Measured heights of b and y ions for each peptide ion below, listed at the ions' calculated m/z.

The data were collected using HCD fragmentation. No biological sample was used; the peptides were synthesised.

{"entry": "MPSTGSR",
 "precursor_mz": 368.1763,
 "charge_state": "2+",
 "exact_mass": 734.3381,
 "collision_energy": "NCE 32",
 "msms": [[175.119, 22, "y1"], [229.101, 1, "b2"], [262.151, 1, "y2"], [302.656, 36, "y6²⁺"], [316.133, 1, "b3"], [319.172, 11, "y3"], [420.220, 37, "y4"], [507.252, 100, "y5"], [604.305, 91, "y6"]]}

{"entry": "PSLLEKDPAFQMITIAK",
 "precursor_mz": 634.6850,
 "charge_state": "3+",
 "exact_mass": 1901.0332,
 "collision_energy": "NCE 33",
 "msms": [[147.113, 49, "y1"], [185.092, 96, "b2"], [218.150, 68, "y2"], [298.176, 60, "b3"], [331.234, 28, "y3"], [392.216, 34, "b7²⁺"], [411.260, 23, "b4"], [432.282, 77, "y4"], [440.742, 17, "b8²⁺"], [476.261, 40, "b9²⁺"], [476.270, 40, "y8²⁺"], [540.303, 30, "b5"], [545.366, 51, "y5"], [549.795, 22, "b10²⁺"], [560.315, 42, "y10²⁺"], [613.824, 28, "b11²⁺"], [617.829, 5, "y11²⁺"], [668.398, 19, "b6"], [676.406, 95, "y6"], [679.345, 21, "b12²⁺"], [681.876, 23, "y12²⁺"], [735.887, 4, "b13²⁺"], [746.397, 21, "y13²⁺"], [783.425, 66, "b7"], [802.939, 25, "y14²⁺"], [804.465, 66, "y7"], [859.482, 27, "y15²⁺"], [902.997, 42, "y16²⁺"], [951.515, 100, "b9"], [951.533, 100, "y8"], [1022.570, 21, "y9"], [1098.583, 14, "b10"], [1119.623, 70, "y10"], [1234.650, 27, "y11"], [1362.745, 6, "y12"]]}

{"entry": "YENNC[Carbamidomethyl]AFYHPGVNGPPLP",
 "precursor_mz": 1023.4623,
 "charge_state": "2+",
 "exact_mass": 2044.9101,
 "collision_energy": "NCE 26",
 "msms": [[116.071, 5, "y1"], [293.113, 7, "b2"], [326.207, 6, "y3"], [407.156, 8, "b3"], [423.260, 38, "y4"], [480.282, 9, "y5"], [521.199, 10, "b4"], [594.325, 3, "y6"], [681.230, 13, "b5"], [750.414, 1, "y8"], [752.267, 6, "b6"], [783.825, 1, "b13²⁺"], [812.336, 15, "b14²⁺"], [847.467, 30, "y9"], [860.862, 26, "b15²⁺"], [877.409, 6, "y16²⁺"], [899.335, 5, "b7"], [909.389, 25, "b16²⁺"], [941.931, 2, "y17²⁺"], [965.931, 100, "b17²⁺"], [984.526, 17, "y10"], [1062.399, 5, "b8"], [1147.589, 17, "y11"], [1199.458, 32, "b9"], [1294.658, 23, "y12"], [1353.532, 4, "b11"], [1365.695, 19, "y13"], [1452.600, 20, "b12"], [1525.726, 12, "y14"], [1566.643, 25, "b13"], [1623.665, 29, "b14"], [1639.769, 5, "y15"], [1720.717, 6, "b15"], [1753.812, 2, "y16"], [1930.854, 2, "b17"]]}

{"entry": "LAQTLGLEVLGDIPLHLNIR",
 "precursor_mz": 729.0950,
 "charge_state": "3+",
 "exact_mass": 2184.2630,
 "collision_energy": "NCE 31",
 "msms": [[175.119, 14, "y1"], [185.128, 21, "b2"], [288.203, 5, "y2"], [313.187, 16, "b3"], [326.698, 8, "y5²⁺"], [402.246, 8, "y3"], [414.235, 13, "b4"], [431.767, 28, "y7²⁺"], [488.309, 18, "y8²⁺"], [515.330, 13, "y4"], [527.319, 5, "b5"], [574.333, 13, "y10²⁺"], [584.340, 4, "b6"], [630.875, 20, "y11²⁺"], [652.389, 19, "y5"], [680.409, 11, "y12²⁺"], [744.930, 12, "y13²⁺"], [765.473, 7, "y6"], [801.472, 10, "y14²⁺"], [829.983, 32, "y15²⁺"], [862.526, 100, "y7"], [886.525, 15, "y16²⁺"], [937.049, 7, "y17²⁺"], [975.610, 22, "y8"], [1036.597, 3, "y19²⁺"], [1090.637, 9, "y9"], [1147.658, 52, "y10"], [1260.742, 27, "y11"], [1359.811, 8, "y12"], [1488.853, 4, "y13"]]}

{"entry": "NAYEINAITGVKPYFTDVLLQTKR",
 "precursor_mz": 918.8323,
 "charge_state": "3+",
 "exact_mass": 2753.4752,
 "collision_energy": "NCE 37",
 "msms": [[175.119, 41, "y1"], [186.087, 49, "b2"], [349.151, 51, "b3"], [404.262, 7, "y3"], [478.193, 23, "b4"], [532.320, 11, "y4"], [591.277, 6, "b5"], [645.404, 11, "y5"], [740.912, 7, "y12²⁺"], [758.488, 18, "y6"], [776.357, 5, "b7"], [804.959, 12, "y13²⁺"], [857.557, 32, "y7"], [933.528, 4, "y16²⁺"], [972.584, 10, "y8"], [1073.631, 13, "y9"], [1203.673, 6, "y21²⁺"], [1220.700, 13, "y10"], [1383.763, 9, "y11"], [1480.816, 100, "y12"], [1608.911, 17, "y13"], [1765.001, 7, "y15"], [1866.048, 9, "y16"]]}

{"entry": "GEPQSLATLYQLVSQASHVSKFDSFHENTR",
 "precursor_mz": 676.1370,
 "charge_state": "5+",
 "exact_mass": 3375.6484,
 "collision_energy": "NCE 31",
 "msms": [[175.119, 76, "y1"], [187.071, 46, "b2"], [284.124, 13, "b3"], [328.659, 26, "y5²⁺"], [390.210, 14, "y3"], [445.709, 29, "y7²⁺"], [519.252, 35, "y4"], [612.299, 13, "b6"], [640.805, 12, "y10²⁺"], [656.311, 33, "y5"], [659.645, 100, "y17³⁺"], [684.321, 46, "y11²⁺"], [692.668, 97, "y18³⁺"], [730.363, 97, "y19³⁺"], [733.855, 20, "y12²⁺"], [773.049, 20, "y20³⁺"], [802.384, 32, "y13²⁺"], [803.379, 47, "y6"], [845.900, 29, "y14²⁺"], [881.419, 60, "y15²⁺"], [890.411, 38, "y7"], [922.460, 19, "y24³⁺"], [945.448, 29, "y16²⁺"], [988.964, 97, "y17²⁺"], [1038.498, 43, "y18²⁺"], [1095.040, 36, "y19²⁺"], [1152.507, 15, "y9"], [1367.634, 18, "y11"]]}

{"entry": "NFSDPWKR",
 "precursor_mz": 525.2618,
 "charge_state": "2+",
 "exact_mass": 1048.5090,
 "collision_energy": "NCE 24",
 "msms": [[175.119, 12, "y1"], [262.119, 53, "b2"], [293.677, 7, "y4²⁺"], [303.214, 2, "y2"], [349.151, 7, "b3"], [351.190, 1, "y5²⁺"], [394.706, 19, "y6²⁺"], [464.178, 16, "b4"], [468.240, 44, "y7²⁺"], [489.293, 2, "y3"], [586.346, 86, "y4"], [701.373, 22, "y5"], [747.310, 1, "b6"], [788.405, 100, "y6"], [875.405, 2, "b7"], [935.473, 4, "y7"]]}

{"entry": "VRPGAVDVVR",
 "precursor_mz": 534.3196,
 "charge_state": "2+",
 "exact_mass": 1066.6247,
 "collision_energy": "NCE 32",
 "msms": [[175.119, 35, "y1"], [256.177, 38, "b2"], [274.187, 2, "y2"], [348.195, 3, "b7²⁺"], [373.256, 56, "y3"], [397.730, 4, "b8²⁺"], [406.735, 32, "y8²⁺"], [410.251, 1, "b4"], [447.264, 1, "b9²⁺"], [481.288, 1, "b5"], [484.785, 5, "y9²⁺"], [488.283, 3, "y4"], [580.357, 2, "b6"], [587.351, 2, "y5"], [658.388, 2, "y6"], [695.383, 58, "b7"], [715.410, 5, "y7"], [794.452, 17, "b8"], [812.462, 100, "y8"], [893.520, 16, "b9"]]}

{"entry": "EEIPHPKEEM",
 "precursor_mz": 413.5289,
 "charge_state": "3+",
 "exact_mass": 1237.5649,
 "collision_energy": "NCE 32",
 "msms": [[150.058, 20, "y1"], [259.092, 8, "b2"], [317.149, 3, "y5²⁺"], [385.679, 30, "y6²⁺"], [408.144, 3, "y3"], [434.205, 38, "y7²⁺"], [490.747, 4, "y8²⁺"], [536.238, 11, "y4"], [633.291, 100, "y5"], [770.350, 8, "y6"], [867.403, 6, "y7"]]}

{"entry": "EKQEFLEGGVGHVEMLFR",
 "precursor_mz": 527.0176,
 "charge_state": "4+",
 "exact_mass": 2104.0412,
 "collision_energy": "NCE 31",
 "msms": [[175.119, 15, "y1"], [258.145, 5, "b2"], [322.187, 7, "y2"], [386.203, 5, "b3"], [401.210, 4, "y11³⁺"], [466.245, 20, "y7²⁺"], [494.755, 32, "y8²⁺"], [515.246, 6, "b4"], [544.289, 4, "y9²⁺"], [566.312, 13, "y4"], [572.800, 13, "y10²⁺"], [601.311, 100, "y11²⁺"], [644.317, 27, "b17³⁺"], [662.314, 14, "b5"], [665.832, 50, "y12²⁺"], [695.354, 31, "y5"], [722.374, 11, "y13²⁺"], [775.398, 4, "b6"], [794.423, 33, "y6"], [931.482, 8, "y7"], [988.503, 19, "y8"], [988.507, 19, "y17²⁺"]]}

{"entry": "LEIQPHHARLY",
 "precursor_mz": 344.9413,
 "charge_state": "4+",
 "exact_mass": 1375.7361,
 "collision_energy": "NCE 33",
 "msms": [[182.081, 9, "y1"], [243.134, 25, "b2"], [295.165, 4, "y2"], [298.496, 1, "y7³⁺"], [330.185, 35, "y5²⁺"], [356.218, 5, "b3"], [398.714, 58, "y6²⁺"], [447.241, 15, "y7²⁺"], [451.266, 13, "y3"], [522.303, 59, "y4"], [659.362, 100, "y5"], [796.421, 25, "y6"], [893.474, 4, "y7"]]}

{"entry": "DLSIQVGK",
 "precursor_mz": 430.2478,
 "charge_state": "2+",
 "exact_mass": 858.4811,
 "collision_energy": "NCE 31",
 "msms": [[147.113, 18, "y1"], [204.134, 30, "y2"], [229.118, 23, "b2"], [272.676, 1, "y5²⁺"], [303.203, 39, "y3"], [316.150, 7, "b3"], [431.261, 22, "y4"], [544.345, 17, "y5"], [557.293, 1, "b5"], [631.377, 100, "y6"], [744.461, 3, "y7"]]}

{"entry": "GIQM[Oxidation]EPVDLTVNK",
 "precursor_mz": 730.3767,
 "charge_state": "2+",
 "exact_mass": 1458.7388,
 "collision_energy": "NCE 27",
 "msms": [[147.113, 17, "y1"], [171.113, 21, "b2"], [261.156, 23, "y2"], [299.171, 32, "b3"], [360.224, 16, "y3"], [443.256, 9, "y8²⁺"], [446.207, 13, "b4"], [461.272, 24, "y4"], [574.356, 9, "y5"], [575.249, 22, "b5"], [645.324, 42, "y11²⁺"], [689.383, 26, "y6"], [701.866, 7, "y12²⁺"], [788.451, 7, "y7"], [885.504, 100, "y8"], [999.482, 6, "b9"], [1014.547, 32, "y9"], [1161.582, 45, "y10"]]}

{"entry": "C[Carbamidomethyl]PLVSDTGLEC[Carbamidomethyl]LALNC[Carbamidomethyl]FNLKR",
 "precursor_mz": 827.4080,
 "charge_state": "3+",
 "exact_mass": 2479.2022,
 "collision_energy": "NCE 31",
 "msms": [[175.119, 36, "y1"], [258.091, 16, "b2"], [303.214, 9, "y2"], [371.175, 100, "b3"], [416.298, 9, "y3"], [470.243, 28, "b4"], [476.245, 11, "y7²⁺"], [530.341, 10, "y4"], [532.787, 9, "y8²⁺"], [704.863, 9, "y11²⁺"], [769.384, 12, "y12²⁺"], [830.371, 9, "b8"], [837.440, 31, "y6"], [854.437, 9, "y14²⁺"], [943.455, 11, "b9"], [951.483, 58, "y7"], [962.474, 13, "y16²⁺"], [1005.990, 64, "y17²⁺"], [1055.525, 30, "y18²⁺"], [1064.567, 47, "y8"], [1072.498, 15, "b10"], [1112.067, 11, "y19²⁺"], [1135.604, 43, "y9"], [1248.688, 13, "y10"]]}